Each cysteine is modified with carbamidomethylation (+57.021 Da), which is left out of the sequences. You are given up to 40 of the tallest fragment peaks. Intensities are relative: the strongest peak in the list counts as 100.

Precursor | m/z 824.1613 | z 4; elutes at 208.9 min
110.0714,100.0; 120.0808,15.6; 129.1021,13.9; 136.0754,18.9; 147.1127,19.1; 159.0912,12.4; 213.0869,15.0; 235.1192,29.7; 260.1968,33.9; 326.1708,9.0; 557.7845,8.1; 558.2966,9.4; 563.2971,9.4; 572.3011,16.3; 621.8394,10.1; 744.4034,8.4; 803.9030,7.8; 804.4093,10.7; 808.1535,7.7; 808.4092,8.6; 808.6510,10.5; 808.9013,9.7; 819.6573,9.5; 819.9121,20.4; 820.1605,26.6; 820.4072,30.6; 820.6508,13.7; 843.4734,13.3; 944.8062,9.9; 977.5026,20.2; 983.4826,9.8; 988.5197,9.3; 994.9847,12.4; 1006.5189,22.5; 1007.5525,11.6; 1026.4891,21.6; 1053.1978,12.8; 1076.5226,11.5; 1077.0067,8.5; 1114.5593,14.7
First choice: HPDLPLAVYHVSGEFAM[+15.9949]LWHGAQAGAFDLK
Assignment confidence: 0.90
Share of listed intensity explained: 75%
Bond coverage: 9 of 29
Protein: Delta-aminolevulinic acid dehydratase (ALAD, P13716)
Position in protein: 268-297
Protein's organism: Homo sapiens
Observed mass: 3292.616 Da
Order not fixed by the main ion series: H1-P2, D3-A7, Y9-H10, S12-W19, G21-D28
Marked peaks:
* 147.1127 = y1
* 260.1968 = y2
* 977.5026 = y10
* 1114.5593 = y11
* 557.7845 = y11^2+
* 1026.4891 = y19^2+
* 235.1192 = b2
* 744.4034 = b7
* 843.4734 = b8
* 572.3011 = b10^2+
* 621.8394 = b11^2+
* 129.1021 = y1-H2O
* 988.5197 = b9-H2O
* 563.2971 = b10-H2O^2+
* 819.6573 = prec-H2O^4+
* 819.9121 = prec-NH3^4+
* 213.0869 = int. PD
* 326.1708 = int. PDL
* 110.0714 = imm(H)
* 120.0808 = imm(F)
* 136.0754 = imm(Y)
* 159.0912 = imm(W)
* 820.1605 = prec-NH3^4+ 13C
* 820.4072 = prec-NH3^4+ 13C2
* 820.6508 = prec-NH3^4+ 13C3

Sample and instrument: The sample derives from Homo sapiens. Experimental condition: method: Q Exactive, LC-MS/MS. Peptides were generated by digestion with trypsin. Tandem mass spectra were obtained by HCD.